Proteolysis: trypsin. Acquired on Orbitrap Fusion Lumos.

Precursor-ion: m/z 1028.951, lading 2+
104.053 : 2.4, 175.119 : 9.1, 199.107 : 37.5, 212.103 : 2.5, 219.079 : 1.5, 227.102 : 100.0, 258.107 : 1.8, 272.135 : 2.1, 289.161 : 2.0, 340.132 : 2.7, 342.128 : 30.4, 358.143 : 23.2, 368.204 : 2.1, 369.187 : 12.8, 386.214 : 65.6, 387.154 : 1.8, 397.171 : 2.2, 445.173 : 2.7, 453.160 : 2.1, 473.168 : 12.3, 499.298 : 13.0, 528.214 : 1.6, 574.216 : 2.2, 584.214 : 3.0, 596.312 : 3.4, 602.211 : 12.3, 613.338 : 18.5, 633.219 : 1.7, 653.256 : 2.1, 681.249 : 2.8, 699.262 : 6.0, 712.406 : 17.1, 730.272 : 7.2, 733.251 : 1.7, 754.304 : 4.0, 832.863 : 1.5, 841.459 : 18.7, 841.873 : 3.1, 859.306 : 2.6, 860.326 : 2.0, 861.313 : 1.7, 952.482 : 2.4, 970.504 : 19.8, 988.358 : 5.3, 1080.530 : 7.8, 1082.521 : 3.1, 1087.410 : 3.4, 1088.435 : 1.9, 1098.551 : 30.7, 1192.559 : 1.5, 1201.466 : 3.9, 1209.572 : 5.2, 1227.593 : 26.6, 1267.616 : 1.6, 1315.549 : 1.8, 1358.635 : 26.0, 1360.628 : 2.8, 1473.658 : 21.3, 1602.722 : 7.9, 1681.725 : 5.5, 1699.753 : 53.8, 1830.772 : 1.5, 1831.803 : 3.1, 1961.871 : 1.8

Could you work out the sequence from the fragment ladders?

The precursor has m/z 1028.951 and charge 2+, which gives a neutral mass of 2055.887 Da.

Stepping through the y ions from the C-terminus, beginning from water plus a proton (19.018):
y1 175.119: +156.101 = R
y2 289.161: +114.042 = N
y3 386.214: +97.053 = P
y4 499.298: +113.084 = L/I
y5 613.338: +114.040 = N
y6 712.406: +99.068 = V
y7 841.459: +129.053 = E
y9 1098.551: +257.092 = possibly C(+57.02) + P, or E + Q (order not shown)
y10 1227.593: +129.042 = E
y11 1358.635: +131.042 = M
y12 1473.658: +115.023 = D
y14 1699.753: +226.095 = possibly E + P (order not shown)
Last y -> MH+ (whole peptide): 357.14 = a gap of unknown composition

In the b series, reading runs from the N-terminus and begins at a proton (1.007):
b2 227.102: +226.095 = possibly E + P (order not shown)
b3 358.143: +131.041 = M
b? 699.262: +341.119 = a gap of unknown composition
b? 1087.410: +388.148 = a gap of unknown composition

The complement of y 1098.551 lies 128.06 from b 1087.410: Q
The complement of y 841.459 lies 129.03 from b 1087.410: E

Reading, N- to C-terminus: (226.095 Da)M(226.095 Da)DMEQEEVNLPNR (unresolved stretches are given as masses). I and L are not distinguished.

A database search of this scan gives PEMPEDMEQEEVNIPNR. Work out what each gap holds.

- PE: calculated 226.095, observed 226.095
- PE: calculated 226.095, observed 226.095
The whole peptide comes to 2055.888 Da, against 2055.887 measured.

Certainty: 99%
Fragment assignments:
| m/z | ion |
|---|---|
| 104.053 | imm M |
| 175.119 | y1 |
| 199.107 | a2 |
| 212.103 | int(PN) |
| 227.102 | b2 |
| 258.107 | int(EQ) |
| 272.135 | y2-NH3 |
| 289.161 | y2 |
| 340.132 | b3-H2O |
| 342.128 | int(PED) |
| 358.143 | b3 |
| 368.204 | y3-H2O |
| 369.187 | y3-NH3 |
| 386.214 | y3 |
| 473.168 | int(MPED) |
| 499.298 | y4 |
| 596.312 | y5-NH3 |
| 602.211 | int(PEDME) |
| 613.338 | y5 |
| 681.249 | b6-H2O |
| 699.262 | b6 |
| 712.406 | y6 |
| 730.272 | int(PEDMEQ) |
| 841.459 | y7 |
| 841.873 | y14-NH3(2+) |
| 952.482 | y8-H2O |
| 1080.530 | y9-H2O |
| 1087.410 | b9 |
| 1098.551 | y9 |
| 1209.572 | y10-H2O |
| 1227.593 | y10 |
| 1358.635 | y11 |
| 1473.658 | y12 |
| 1699.753 | y14 |